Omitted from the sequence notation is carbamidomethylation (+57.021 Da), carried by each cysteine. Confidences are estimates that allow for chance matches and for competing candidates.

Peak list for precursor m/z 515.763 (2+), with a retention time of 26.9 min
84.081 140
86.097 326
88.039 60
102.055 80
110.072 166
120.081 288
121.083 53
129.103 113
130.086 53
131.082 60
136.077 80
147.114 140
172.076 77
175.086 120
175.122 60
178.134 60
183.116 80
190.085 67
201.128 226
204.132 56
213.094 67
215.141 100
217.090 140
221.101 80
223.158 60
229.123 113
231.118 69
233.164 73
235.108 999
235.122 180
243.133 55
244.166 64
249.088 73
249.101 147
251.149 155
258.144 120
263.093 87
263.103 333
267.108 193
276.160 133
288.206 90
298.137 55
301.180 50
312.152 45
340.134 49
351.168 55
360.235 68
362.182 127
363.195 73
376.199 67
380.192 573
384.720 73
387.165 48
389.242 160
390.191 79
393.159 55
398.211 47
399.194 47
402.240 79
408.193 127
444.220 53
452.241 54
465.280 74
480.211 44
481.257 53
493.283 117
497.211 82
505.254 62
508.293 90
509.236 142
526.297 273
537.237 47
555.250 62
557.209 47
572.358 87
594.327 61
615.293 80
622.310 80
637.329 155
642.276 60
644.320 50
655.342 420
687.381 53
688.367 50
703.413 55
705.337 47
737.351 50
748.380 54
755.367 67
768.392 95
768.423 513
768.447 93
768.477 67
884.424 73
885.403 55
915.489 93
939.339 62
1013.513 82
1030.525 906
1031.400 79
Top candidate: DFLEHLEK
Estimated probability: 0.99
Next best: none found
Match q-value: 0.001; Precursor neutral mass: 1029.511 Da; Order not fixed by the main ion series: none
Fragment matches:
147.11	y1
276.16	y2
389.24	y3
526.30	y4
655.34	y5
768.42	y6
384.72	y6^2
915.49	y7
263.10	b2
376.20	b3
642.28	b5
755.37	b6
884.42	b7
129.10	y1-H2O
130.09	y1-NH3
258.14	y2-H2O
508.29	y4-H2O
637.33	y5-H2O
737.35	b6-H2O
88.04	a1
235.11	a2
1030.53	p
362.18	internal LEH-H2O
380.19	internal LEH
493.28	internal LEHL
509.24	internal EHLE
84.08	immonium K-NH3
86.10	immonium L/I
102.06	immonium E
110.07	immonium H
120.08	immonium F
121.08	immonium F iso1

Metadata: organism=Schistosoma haematobium. Sample details: run type: fraction series; strain: Egyptian strain; extract: OFFGEL fraction, trypsin digest; fraction: 5. Proteins were proteolysed with trypsin. These spectra were measured on TripleTOF 5600.